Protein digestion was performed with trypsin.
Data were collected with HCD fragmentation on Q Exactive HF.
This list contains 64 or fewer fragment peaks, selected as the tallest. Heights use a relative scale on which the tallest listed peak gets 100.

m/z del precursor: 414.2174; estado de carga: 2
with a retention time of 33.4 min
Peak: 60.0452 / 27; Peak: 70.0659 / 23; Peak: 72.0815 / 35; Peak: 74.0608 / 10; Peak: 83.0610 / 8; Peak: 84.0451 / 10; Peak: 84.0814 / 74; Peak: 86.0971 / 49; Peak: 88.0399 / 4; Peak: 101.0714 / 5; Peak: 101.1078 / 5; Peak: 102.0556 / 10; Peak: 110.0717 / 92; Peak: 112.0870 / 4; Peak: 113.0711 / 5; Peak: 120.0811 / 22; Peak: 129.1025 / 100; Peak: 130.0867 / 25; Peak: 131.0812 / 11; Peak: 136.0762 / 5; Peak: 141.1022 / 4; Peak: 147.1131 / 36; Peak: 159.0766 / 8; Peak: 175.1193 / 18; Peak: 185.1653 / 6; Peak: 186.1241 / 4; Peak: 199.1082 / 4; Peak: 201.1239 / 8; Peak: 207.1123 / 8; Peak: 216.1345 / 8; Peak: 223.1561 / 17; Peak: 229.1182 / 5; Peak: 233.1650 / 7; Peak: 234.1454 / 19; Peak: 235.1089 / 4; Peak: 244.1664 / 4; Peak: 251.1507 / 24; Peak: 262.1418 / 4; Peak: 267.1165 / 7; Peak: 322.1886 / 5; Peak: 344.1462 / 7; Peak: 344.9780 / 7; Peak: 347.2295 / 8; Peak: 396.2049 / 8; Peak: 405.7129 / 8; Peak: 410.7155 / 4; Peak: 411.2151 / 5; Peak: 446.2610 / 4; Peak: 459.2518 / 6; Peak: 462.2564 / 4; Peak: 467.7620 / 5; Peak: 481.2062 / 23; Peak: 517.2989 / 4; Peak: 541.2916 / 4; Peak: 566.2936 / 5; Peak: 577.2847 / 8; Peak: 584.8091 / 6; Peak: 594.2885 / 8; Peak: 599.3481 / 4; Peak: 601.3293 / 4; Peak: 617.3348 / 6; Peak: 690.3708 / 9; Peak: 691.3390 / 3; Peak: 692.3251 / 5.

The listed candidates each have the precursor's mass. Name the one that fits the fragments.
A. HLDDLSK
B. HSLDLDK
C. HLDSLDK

The answer is A.

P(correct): 99%
Peaks accounted for: 147.11 y1; 234.15 y2; 347.23 y3; 462.26 y4; 577.28 y5; 690.37 y6; 251.15 b2; 481.21 b4; 594.29 b5; 129.10 y1-18; 130.09 y1-17; 216.13 y2-18; 223.16 a2; 566.29 a5; 344.15 int. LDD; 60.05 imm(S); 84.08 imm(K-17); 86.10 imm(L/I); 88.04 imm(D); 101.11 imm(K); 110.07 imm(H)